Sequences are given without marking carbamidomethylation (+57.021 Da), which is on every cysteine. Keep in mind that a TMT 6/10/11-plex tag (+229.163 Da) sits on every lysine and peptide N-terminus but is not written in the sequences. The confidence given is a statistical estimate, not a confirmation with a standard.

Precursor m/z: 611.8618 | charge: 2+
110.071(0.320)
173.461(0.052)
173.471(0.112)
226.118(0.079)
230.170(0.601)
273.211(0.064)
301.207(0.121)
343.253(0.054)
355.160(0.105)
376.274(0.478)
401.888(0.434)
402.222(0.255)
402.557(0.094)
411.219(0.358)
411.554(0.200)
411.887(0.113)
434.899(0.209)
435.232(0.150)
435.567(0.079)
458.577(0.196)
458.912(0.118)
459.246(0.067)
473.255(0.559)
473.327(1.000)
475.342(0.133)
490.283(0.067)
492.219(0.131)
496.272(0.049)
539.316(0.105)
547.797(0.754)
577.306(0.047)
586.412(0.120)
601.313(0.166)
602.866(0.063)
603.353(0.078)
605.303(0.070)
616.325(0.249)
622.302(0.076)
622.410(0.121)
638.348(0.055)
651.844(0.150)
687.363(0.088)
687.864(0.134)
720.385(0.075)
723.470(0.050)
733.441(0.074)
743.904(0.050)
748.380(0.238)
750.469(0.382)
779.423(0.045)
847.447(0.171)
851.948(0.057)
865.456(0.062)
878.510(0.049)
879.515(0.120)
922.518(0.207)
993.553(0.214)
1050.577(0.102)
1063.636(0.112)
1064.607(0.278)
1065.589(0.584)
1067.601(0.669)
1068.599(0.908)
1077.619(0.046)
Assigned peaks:
- y1, 376.27
- y2, 475.34
- y3, 622.41
- y4, 750.47
- y6, 922.52
- b1, 301.21
- b3, 473.26
- b4, 601.31
- b5, 748.38
- b6, 847.45
- y4-NH3, 733.44
- a1, 273.21
- a5, 720.39
- parent-NH3++, 603.35
- whole tag, 230.17
Top candidate: AGDQFVK, 98%
Theoretical neutral mass: 1221.7123 Da | Explained intensity: 27% | Backbone bonds with an ion: 5 of 6 | Source protein: Acetyl-coenzyme A synthetase (CTHT_0004420, G0RZW2) | Residues: 748-754 | Protein's organism: Chaetomium thermophilum | Observed mass: 1221.709 Da | Order not shown by the fragments: G2-D3

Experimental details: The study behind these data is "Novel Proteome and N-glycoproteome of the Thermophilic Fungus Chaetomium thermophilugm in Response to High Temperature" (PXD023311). Sample origin: Thermochaetoides thermophila. Recorded for this sample: strain: CGMCC 3.17990; material: mycelium; medium: CCM medium; time: 3 days growth; temperature: 30, 50 and 55 °C mixed in one TMT set; fraction: 2. The digestion used trypsin. Fragmentation was carried out by HCD, with Q Exactive Plus as the instrument.